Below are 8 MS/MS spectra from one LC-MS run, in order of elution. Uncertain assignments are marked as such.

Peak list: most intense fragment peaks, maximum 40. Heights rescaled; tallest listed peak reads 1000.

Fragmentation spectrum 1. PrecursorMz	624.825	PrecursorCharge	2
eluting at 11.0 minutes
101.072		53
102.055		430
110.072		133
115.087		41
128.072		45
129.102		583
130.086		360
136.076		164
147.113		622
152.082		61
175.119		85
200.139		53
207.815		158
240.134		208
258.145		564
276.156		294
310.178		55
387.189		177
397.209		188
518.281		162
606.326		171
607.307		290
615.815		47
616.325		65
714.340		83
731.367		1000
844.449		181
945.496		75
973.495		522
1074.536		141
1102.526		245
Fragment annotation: 731.367: b7, 147.113: y1, 129.102: y1-H2O, 258.145: y2-H2O, 973.495: b9, 102.055: Imm-E, 130.086: y1-NH3, 276.156: y2, 1102.526: b10, 844.449: b8, 387.189: y3-H2O, 518.281: y4, 1074.536: y10-H2O, 714.340: b7-NH3, 945.496: a9, 615.815: precursor-H2O²⁺
Interpretation: RLASTSDIEEK
ID confidence: very likely
Alternative assignments: nothing close

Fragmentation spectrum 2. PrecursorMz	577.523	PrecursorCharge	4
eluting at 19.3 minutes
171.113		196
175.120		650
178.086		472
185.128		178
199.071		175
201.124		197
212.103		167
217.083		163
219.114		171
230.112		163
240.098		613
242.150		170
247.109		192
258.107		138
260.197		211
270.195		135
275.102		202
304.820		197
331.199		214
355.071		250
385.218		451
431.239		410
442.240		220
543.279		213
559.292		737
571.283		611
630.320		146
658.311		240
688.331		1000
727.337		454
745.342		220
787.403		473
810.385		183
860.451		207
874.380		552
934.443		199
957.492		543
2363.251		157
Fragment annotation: 688.331: y5, 559.292: y4, 175.120: y1, 240.098: int(QE-H2O), 571.283: b5, 874.380: b8, 787.403: y6, 727.337: b7-H2O, 385.218: b3, 431.239: y3, 658.311: b6, 745.342: b7, 442.240: b4, 934.443: y7, 247.109: int(M[Oxidation]V), 199.071: int(ES-H2O), 219.114: int(M[Oxidation]V-CO), 242.150: int(LQ), 230.112: int(QE-CO), 217.083: int(ES), 630.320: a6, 258.107: int(QE), 270.195: b2
Interpretation: RLDGESSELQEQM[Oxidation]VEQQQR with an M+1 precursor
ID confidence: near certain
Alternative assignments: nothing close

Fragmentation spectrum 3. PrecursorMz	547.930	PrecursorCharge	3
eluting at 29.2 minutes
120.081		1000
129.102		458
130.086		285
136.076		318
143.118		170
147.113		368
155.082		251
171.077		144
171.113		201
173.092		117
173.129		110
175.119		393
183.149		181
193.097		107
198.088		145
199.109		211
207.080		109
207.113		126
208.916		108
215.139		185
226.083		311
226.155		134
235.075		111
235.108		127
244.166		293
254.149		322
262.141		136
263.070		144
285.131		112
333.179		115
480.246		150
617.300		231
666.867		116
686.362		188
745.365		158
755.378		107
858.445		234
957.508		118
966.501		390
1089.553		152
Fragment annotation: 120.081: Imm-F, 129.102: y1-H2O, 147.113: y1, 130.086: y1-NH3, 858.445: y7, 617.300: y5, 745.365: y6, 480.246: y4, 171.077: b2-CH4SO, 262.141: y2, 957.508: y8, 333.179: y3, 235.075: b2, 207.080: a2
Interpretation: M[Oxidation]SNTSFVIQHFADK with an M+1 precursor
ID confidence: near certain
Alternative assignments: nothing close

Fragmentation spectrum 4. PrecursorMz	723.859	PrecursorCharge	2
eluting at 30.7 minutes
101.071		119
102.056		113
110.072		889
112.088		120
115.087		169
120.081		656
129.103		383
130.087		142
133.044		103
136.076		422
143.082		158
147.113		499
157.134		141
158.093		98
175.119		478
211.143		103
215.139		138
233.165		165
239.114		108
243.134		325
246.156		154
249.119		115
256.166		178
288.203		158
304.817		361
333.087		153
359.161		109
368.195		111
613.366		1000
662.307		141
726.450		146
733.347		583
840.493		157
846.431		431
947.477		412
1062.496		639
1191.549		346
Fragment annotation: 1062.496: y9, 733.347: y6, 175.119: y1, 846.431: y7, 947.477: y8, 1191.549: y10, 256.166: b3, 115.087: a2, 143.082: b2, 246.156: y2, 662.307: y5, 112.088: Imm-R-NH3, 102.056: Imm-E, 158.093: y1-NH3
Interpretation: AALEDTLAETE[Carbamidomethyl]AR
ID confidence: long shot
Alternative assignments: AALEDTLAE[Carbamidomethyl]TEAR [long shot]
The doubt is over which residue is modified.

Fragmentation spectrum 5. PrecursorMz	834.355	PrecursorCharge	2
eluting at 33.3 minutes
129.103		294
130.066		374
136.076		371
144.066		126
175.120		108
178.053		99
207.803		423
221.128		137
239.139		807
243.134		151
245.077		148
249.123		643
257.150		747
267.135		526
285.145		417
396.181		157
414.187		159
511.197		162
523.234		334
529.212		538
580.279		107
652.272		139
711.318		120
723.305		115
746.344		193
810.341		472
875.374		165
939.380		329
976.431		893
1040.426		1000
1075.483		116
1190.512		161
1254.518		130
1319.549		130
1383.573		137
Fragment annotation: 1040.426: y9, 976.431: y9-CH4SO, 257.150: a2, 529.212: b4, 267.135: b2-H2O, 810.341: y7, 285.145: b2, 523.234: y4, 939.380: y8, 746.344: y7-CH4SO, 511.197: b4-H2O, 414.187: b3, 396.181: b3-H2O, 243.134: int(LE), 245.077: int(ED), 652.272: y5, 1383.573: y12, 1254.518: y11, 144.066: a1, 711.318: b6-H2O, 723.305: y6, 175.120: y1
Interpretation: [Acetyl]-ELEDVTESAESM[Oxidation]NR
ID confidence: likely
Alternative assignments: nothing close

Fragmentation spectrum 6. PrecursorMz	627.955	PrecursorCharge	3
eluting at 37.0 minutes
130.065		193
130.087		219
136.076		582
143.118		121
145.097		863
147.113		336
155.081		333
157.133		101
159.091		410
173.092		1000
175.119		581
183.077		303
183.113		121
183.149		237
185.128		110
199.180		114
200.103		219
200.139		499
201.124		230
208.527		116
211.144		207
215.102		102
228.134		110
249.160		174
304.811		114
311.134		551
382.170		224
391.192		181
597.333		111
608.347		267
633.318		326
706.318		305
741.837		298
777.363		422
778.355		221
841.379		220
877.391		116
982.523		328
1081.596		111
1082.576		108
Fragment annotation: 173.092: a2, 175.119: y1, 311.134: b3-H2O, 777.363: y14²⁺, 633.318: y5, 706.318: y12²⁺, 183.077: b2-H2O, 741.837: y13²⁺, 382.170: b4-H2O, 841.379: y15²⁺, 200.103: int(AQ), 391.192: y3, 877.391: b9, 185.128: int(AL), 157.133: int(AL-CO)
Interpretation: EAQAALAEAQEDLESER and a sodium ion in place of a proton (+21.982 Da), position not fixed by the fragments
ID confidence: very likely
Alternative assignments: nothing close

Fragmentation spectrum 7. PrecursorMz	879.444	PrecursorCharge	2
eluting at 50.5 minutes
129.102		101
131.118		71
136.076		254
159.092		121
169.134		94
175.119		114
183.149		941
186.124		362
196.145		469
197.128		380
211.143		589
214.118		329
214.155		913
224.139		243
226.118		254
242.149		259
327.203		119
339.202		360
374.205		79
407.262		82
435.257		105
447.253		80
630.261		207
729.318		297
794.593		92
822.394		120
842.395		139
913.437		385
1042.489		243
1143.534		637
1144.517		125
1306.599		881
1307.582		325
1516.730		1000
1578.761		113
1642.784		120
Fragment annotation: 1516.730: y12, 183.149: int(LP-CO), 214.155: a2, 1306.599: y10, 1143.534: y9, 211.143: int(LP), 913.437: y7, 339.202: b3, 729.318: y5, 242.149: b2, 136.076: Imm-Y, 224.139: b2-H2O, 1042.489: y8, 630.261: y4, 842.395: y6, 175.119: y1, 435.257: b4-NH3, 374.205: int(PIY)
Interpretation: QLPIYTEAIVEM[Dioxidation]YR
ID confidence: very likely
Alternative assignments: nothing close

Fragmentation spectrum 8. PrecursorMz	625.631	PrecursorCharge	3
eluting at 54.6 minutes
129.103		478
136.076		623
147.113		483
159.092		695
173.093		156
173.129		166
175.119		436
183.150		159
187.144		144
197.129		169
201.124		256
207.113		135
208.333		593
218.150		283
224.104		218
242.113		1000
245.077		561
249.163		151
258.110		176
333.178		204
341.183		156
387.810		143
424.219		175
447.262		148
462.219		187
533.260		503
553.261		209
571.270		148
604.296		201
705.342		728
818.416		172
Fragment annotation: 242.113: b2, 705.342: y7, 245.077: int(ED), 533.260: y5, 147.113: y1, 129.103: y1-H2O, 218.150: y2, 201.124: y2-NH3, 224.104: b2-H2O, 553.261: b5-H2O, 333.178: y3, 604.296: y6, 462.219: y4, 424.219: b4-H2O, 818.416: y8, 173.093: int(TA), 341.183: b3, 571.270: b5
Interpretation: [Acetyl]-AQVTELEDELTAAEDAK
ID confidence: very likely
Alternative assignments: nothing close

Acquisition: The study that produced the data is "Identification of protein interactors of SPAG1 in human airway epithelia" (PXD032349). The sample material stems from Homo sapiens. Proteolysis was carried out with trypsin. Setup: Q Exactive HF, HCD.